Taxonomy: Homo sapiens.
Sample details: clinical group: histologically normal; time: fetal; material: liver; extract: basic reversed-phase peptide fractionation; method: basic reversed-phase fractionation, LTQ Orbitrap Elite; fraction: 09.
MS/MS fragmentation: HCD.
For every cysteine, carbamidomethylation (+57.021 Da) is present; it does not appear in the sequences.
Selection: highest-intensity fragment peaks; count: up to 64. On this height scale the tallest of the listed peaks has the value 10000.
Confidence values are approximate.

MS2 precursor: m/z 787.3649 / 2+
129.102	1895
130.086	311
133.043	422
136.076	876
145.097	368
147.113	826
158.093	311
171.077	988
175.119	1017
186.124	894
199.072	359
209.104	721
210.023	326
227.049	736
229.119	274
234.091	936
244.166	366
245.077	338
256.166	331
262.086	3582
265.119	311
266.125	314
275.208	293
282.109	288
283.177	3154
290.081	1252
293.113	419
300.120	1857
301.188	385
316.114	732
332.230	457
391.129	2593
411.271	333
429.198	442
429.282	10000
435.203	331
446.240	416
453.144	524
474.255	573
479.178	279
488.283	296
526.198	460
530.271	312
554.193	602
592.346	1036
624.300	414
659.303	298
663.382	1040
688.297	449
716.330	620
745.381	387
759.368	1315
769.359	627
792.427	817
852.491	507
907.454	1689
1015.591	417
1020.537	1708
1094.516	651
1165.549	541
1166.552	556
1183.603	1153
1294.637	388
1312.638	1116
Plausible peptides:
1. TCEYLDEAYPGKK	secure, 99%
Chemical formula: C69H104N16O24S
Mass error: +1.4 ppm
Intensity explained: 71%
Backbone bonds with an ion: 11 of 12
Protein: Glutathione S-transferase omega-1 (GSTO1, P78417)
Residues: 89-101
Organism: Homo sapiens
Residues whose order the peaks leave open: T1-C2
Labelled peaks: 129.10 -> y1-H2O; 130.09 -> y1-NH3; 133.04 -> imm C(cam); 136.08 -> imm Y; 147.11 -> y1; 186.12 -> int. GK; 229.12 -> int. LD; 234.09 -> a2; 245.08 -> int. DE; 262.09 -> b2; 265.12 -> int. EY-CO; 275.21 -> y2; 283.18 -> int. PGK; 290.08 -> int. CE; 293.11 -> int. EY; 316.11 -> int. DEA; 332.23 -> y3; 391.13 -> b3; 411.27 -> y4-H2O; 429.20 -> int. LDEA; 429.28 -> y4; 446.24 -> int. YPGK; 453.14 -> int. CEY; 479.18 -> int. DEAY; 526.20 -> a4; 554.19 -> b4; 592.35 -> y5; 663.38 -> y6; 792.43 -> y7; 907.45 -> y8; 1020.54 -> y9; 1183.60 -> y10; 1294.64 -> y11-H2O; 1312.64 -> y11